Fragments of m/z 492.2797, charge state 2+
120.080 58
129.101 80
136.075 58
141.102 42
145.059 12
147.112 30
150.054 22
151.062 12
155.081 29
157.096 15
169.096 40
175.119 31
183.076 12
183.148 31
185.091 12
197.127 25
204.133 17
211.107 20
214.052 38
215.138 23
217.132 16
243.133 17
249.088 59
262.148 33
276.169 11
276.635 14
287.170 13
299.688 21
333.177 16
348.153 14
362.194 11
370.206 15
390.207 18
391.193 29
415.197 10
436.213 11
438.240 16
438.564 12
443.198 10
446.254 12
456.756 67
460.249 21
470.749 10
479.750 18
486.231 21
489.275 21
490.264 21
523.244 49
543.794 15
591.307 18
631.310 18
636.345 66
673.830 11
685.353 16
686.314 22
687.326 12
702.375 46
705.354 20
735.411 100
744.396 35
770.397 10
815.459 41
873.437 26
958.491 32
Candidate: APIQQLADK (99%)
Molecular formula: C43H74N12O14
Calculated mass: 982.5447 Da
Backbone bonds with an ion: 6 of 8
Neutral mass: 982.545 Da
Peak labels: 129.101 [y1-H2O]; 141.102 [a2]; 147.112 [y1]; 169.096 [b2]; 333.177 [y3]; 446.254 [y4]; 456.756 [y8²⁺]; 685.353 [y6-NH3]; 702.375 [y6]; 815.459 [y7]

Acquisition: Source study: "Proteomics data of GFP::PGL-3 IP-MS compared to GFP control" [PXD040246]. The sample analysed here came from Caenorhabditis elegans. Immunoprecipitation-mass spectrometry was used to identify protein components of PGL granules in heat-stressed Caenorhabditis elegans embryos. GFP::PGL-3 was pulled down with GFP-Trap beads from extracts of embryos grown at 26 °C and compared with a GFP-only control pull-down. The sample: material: embryos; treatment: heat stress (26 °C); extract: GFP-Trap immunoprecipitation. Peptides were generated by digestion with trypsin. Instrument and fragmentation method: Orbitrap Exploris 480, HCD.